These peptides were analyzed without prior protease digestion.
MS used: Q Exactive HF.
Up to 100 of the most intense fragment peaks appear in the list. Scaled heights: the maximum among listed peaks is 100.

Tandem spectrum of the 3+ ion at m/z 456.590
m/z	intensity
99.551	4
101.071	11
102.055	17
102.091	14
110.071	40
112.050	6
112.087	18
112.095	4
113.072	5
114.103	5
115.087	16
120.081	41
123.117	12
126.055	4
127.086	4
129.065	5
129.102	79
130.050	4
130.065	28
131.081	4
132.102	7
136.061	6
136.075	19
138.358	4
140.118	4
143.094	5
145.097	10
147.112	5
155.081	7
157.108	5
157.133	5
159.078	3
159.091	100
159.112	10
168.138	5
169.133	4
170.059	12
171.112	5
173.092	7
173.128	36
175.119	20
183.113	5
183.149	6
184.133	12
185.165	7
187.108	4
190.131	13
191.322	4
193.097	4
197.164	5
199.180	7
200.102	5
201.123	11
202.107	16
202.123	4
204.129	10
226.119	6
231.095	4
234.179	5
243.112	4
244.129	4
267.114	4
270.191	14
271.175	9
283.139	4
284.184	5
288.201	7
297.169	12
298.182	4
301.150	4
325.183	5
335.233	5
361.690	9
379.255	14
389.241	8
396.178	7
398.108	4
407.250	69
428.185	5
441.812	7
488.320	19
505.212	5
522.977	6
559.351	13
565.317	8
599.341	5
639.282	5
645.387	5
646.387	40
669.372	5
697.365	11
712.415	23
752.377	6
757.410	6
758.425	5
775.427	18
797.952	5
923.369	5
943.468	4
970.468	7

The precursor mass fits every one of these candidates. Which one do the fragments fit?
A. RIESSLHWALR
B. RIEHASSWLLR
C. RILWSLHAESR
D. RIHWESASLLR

D; RIHWESASLLR. Matches (b and y ions) = 3 for A, 3 for B, 2 for C and 11 for D.

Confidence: 99%
Matched peaks:
Imm-E: 102.055
Imm-H: 110.071
Imm-R-NH3: 112.087
b2-NH3 2+: 127.086
y1-H2O: 157.108
Imm-W: 159.091
y1: 175.119
b3 2+: 204.129
b2: 270.191
y2-NH3: 271.175
y2: 288.201
b4 2+: 297.169
b5 2+: 361.690
a3: 379.255
b3-H2O: 389.241
b3: 407.250
y4: 488.320
y5: 559.351
y6: 646.387
y7-H2O: 757.410
y7: 775.427